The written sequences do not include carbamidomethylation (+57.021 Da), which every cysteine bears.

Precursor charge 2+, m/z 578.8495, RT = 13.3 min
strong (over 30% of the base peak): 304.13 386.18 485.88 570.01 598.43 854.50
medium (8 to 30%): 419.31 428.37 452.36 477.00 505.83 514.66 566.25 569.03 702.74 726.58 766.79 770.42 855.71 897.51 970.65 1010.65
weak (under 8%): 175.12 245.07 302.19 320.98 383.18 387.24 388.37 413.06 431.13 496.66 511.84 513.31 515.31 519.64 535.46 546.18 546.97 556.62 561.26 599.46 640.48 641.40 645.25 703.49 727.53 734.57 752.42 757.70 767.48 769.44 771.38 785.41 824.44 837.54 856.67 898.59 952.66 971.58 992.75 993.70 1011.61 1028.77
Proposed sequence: SVDEKPIKIK - firm
Chemical formula: C52H93N13O16 | Theoretical neutral mass: 1155.6863 Da | Precursor mass error: -1.6 ppm | Intensity explained: 46% | Bonds covered: 8 of 9 | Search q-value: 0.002 | Source protein: Glycine betaine transport ATP-binding protein OpuAA (opuAA, P46920) | Residues: 2-11 | Organism: Bacillus subtilis | Precursor neutral mass: 1155.684 Da
Assigned peaks: 302.19 = b3 | 388.37 = y3 | 419.31 = y7-H2O 2+ | 428.37 = y7 2+ | 431.13 = b4 | 477.00 = y8-H2O 2+ | 485.88 = y8 2+ | 505.83 = b9 2+ | 535.46 = y9 2+ | 570.01 = prec-H2O 2+ | 598.43 = y5 | 599.46 = y5 13C | 726.58 = y6 | 727.53 = y6 13C | 752.42 = b7-NH3 | 769.44 = b7 | 837.54 = y7-H2O | 897.51 = b8 | 898.59 = b8 13C | 952.66 = y8-H2O | 970.65 = y8 | 971.58 = y8 13C | 1010.65 = b9 | 1011.61 = b9 13C

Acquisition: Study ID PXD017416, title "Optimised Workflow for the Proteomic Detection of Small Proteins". The biological source of the sample is Bacillus subtilis subsp. subtilis str. 168. Sample details: strain: 168 trp+; material: cells (intracellular proteins); extract: Arg-C digest; method: LTQ Orbitrap Elite, CID. Fragmentation | CID. The fragment scans are low resolution (about ±0.5 m/z).